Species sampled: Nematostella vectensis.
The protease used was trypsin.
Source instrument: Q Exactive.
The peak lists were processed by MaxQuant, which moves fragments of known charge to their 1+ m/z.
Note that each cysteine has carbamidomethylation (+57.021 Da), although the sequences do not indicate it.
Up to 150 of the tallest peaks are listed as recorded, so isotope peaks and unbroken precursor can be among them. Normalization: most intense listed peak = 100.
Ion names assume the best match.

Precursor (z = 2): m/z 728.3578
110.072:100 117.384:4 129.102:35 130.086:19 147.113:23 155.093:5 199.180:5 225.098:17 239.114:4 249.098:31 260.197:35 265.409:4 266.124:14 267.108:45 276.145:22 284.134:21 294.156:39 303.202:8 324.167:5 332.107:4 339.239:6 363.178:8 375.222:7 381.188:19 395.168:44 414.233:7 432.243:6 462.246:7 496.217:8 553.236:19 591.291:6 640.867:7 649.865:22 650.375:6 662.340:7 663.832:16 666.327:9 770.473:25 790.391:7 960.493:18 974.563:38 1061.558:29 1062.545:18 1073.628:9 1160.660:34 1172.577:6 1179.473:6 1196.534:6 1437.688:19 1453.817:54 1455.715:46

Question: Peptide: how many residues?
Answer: Peptide length = 13 residues.

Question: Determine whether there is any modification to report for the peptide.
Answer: Yes, as follows: acetylation on the N-terminus.

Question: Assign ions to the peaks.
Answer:
mz,ion
110.07,Imm-H
129.10,y1-H2O
130.09,y1-NH3
147.11,y1
239.11,a2
249.10,b2-H2O
260.20,y2
266.12,int HQ
267.11,b2
332.11,int SED
375.22,y3
395.17,b3
496.22,b4
553.24,b5
591.29,y5
662.34,y6
663.83,y12^2
666.33,b6
790.39,y7
960.49,y9
1061.56,y10
1172.58,y11-NH3
1179.47,b11-NH3
1196.53,b11

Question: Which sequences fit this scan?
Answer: [Acetyl]-SHQTGIQASEDLK (prob. 0.99)

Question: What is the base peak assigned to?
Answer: That peak, m/z 110.072, is Imm-H: the immonium ion of histidine.

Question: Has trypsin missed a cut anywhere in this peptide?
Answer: None were missed.